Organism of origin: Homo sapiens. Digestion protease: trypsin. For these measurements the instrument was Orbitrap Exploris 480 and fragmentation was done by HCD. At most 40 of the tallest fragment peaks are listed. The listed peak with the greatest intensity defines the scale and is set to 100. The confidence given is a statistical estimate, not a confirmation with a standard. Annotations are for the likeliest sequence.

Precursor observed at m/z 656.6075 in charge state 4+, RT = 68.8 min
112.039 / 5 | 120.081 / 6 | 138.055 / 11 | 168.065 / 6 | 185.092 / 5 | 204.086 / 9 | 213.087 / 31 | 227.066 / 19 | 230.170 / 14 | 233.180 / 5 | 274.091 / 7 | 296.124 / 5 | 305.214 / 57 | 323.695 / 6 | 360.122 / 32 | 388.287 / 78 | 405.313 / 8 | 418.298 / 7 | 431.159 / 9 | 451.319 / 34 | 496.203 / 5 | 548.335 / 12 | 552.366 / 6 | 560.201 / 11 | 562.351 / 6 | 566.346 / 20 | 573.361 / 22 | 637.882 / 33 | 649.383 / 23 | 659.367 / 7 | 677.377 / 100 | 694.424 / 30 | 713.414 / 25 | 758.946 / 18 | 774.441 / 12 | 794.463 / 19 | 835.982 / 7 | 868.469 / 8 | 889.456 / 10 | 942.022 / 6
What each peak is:
120.081 immonium F
185.092 internal-PD-CO
213.087 internal-PD
227.066 b2-H2O
305.214 whole tag
360.122 internal-PDM[Oxidation]
431.159 internal-PDM[Oxidation]A
451.319 y1
548.335 y2-H2O
560.201 internal-PDM[Oxidation]AE
562.351 internal-EK[TMTpro]
566.346 y2
573.361 y4²⁺
637.882 y5²⁺
649.383 a3
659.367 b3-H2O
677.377 b3
694.424 y6²⁺
713.414 y3
758.946 y7²⁺
794.463 y8²⁺
889.456 b5
First choice: [Acetyl]-SDK[TMTpro]PDM[Oxidation]AEIEK[TMTpro]FDK[TMTpro]
Confidence: 99%
Elemental formula: C97[13C]21H190N20[15N]6O37S; Monoisotopic mass: 2622.4033 Da; Precursor mass error: -0.9 ppm; Explained intensity: 72%; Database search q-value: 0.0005; Protein: Thymosin beta-4 (TMSB4X, P62328); Position in protein: 2-15; Neutral mass: 2622.401 Da